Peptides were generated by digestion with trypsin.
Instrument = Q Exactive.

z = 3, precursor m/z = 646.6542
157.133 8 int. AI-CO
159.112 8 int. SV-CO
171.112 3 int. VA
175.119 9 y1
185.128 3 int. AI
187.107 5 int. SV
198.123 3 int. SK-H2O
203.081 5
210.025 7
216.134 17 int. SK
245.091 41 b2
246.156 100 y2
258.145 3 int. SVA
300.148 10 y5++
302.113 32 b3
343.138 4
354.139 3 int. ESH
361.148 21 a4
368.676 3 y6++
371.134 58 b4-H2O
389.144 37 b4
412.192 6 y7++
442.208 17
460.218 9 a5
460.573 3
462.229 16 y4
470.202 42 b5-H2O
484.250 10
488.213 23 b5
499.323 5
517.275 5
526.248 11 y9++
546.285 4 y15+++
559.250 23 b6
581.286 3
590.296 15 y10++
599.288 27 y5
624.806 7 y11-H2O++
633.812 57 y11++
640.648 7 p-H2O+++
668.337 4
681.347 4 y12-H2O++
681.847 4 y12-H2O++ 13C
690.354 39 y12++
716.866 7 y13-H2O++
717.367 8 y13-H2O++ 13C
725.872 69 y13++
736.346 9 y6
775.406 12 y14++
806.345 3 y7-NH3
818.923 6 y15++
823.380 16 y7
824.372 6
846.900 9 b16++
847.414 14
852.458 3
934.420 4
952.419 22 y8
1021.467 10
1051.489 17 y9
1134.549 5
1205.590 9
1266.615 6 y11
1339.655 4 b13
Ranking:
1. FN[Ammonia-loss]GSVAISKVESHHTDAR, 0.75
2. something else, 0.25
Observed mass: 1936.941 Da